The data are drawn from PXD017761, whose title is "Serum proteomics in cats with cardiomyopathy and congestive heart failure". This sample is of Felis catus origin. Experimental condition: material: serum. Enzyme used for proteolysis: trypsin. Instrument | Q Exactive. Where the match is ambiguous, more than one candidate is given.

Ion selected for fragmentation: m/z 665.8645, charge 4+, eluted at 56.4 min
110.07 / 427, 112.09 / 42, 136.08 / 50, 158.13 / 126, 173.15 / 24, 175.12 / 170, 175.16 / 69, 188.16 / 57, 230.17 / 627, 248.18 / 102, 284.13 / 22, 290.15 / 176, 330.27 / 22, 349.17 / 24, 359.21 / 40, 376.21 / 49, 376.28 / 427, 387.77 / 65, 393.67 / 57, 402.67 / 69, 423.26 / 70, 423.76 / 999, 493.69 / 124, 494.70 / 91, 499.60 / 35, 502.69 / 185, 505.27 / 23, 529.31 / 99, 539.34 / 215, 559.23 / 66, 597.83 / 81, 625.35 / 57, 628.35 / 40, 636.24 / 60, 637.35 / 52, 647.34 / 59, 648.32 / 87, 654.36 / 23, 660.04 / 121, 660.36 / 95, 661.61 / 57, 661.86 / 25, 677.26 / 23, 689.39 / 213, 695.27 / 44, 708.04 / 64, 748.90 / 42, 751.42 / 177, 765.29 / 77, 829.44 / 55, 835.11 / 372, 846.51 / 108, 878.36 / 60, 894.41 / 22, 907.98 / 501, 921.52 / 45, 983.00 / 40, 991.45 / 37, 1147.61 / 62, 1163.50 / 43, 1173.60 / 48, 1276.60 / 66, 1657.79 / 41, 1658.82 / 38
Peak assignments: 110.07 H immonium, 112.09 R-NH3 immonium, 136.08 Y immonium, 230.17 intact tag, 284.13 internal PEG, 376.21 y4++, 423.76 b4++, 505.27 b9+++, 529.31 b6++, 539.34 y2, 597.83 b7++, 637.35 b13+++, 654.36 y3, 661.61 parent-NH3++++, 661.86 parent-NH3++++ iso1, 708.04 b15+++, 748.90 b9-NH3++, 751.42 y4, 846.51 b4, 907.98 y13++, 921.52 y6, 1147.61 y8
Top hit: (tmt)-SGK(tmt)DPNHYRPEGLPDK(tmt)Y (99%)
Elemental formula: C111[13C]12H189N28[15N]3O34 | Calculated monoisotopic mass: 2659.4327 Da | Matched intensity: 51% | Bonds covered: 8 of 16 | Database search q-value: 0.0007 | Species: Felis catus | Precursor neutral mass: 2659.429 Da | Order not fixed by the main ion series: S1-D4, P5-N6, Y8-R9, P10-E11, G12-L13, K16-Y17